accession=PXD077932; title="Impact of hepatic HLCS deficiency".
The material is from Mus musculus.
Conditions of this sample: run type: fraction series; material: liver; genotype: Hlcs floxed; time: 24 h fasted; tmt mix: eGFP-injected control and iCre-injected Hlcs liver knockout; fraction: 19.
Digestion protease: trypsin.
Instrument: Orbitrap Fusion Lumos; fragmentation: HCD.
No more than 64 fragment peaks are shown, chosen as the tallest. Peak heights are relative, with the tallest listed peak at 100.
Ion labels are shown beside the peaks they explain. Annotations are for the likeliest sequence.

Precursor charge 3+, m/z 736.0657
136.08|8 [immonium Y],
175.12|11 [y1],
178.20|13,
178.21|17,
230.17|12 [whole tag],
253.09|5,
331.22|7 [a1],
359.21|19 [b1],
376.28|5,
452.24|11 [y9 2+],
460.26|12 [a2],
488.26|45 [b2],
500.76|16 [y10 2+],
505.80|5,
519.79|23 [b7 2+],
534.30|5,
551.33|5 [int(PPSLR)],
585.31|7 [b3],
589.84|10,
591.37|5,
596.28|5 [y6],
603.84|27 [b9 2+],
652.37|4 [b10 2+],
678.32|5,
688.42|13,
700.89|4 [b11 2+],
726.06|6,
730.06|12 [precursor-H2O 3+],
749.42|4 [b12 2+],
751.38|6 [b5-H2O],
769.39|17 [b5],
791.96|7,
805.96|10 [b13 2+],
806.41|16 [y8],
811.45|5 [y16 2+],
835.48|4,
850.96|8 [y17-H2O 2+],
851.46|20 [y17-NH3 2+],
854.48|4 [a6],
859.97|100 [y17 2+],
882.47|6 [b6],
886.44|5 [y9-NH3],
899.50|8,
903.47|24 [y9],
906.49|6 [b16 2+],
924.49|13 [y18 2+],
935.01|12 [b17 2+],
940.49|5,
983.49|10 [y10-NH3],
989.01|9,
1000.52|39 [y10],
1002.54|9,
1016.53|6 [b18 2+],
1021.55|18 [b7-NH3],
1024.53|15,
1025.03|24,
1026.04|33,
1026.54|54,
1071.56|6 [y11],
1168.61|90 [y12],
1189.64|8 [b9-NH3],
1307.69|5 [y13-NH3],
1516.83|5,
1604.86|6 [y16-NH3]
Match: [TMT6plex]-EEPPSLRPAPPPISGGGYR
Assignment confidence: almost certain
Close rivals: none in contention
Modified residues: a TMT 6/10/11-plex tag on the N-terminus
Elemental formula: C96[13C]4H157N26[15N]O29
Calculated monoisotopic mass: 2205.1745 Da
Bonds covered: 15 of 18
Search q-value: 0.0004
Protein match: Fibrinogen beta chain (Fgb, Q8K0E8)
Protein positions: 44-62
Taxon: Mus musculus
Residues whose order the peaks leave open: P4-S5, S14-G16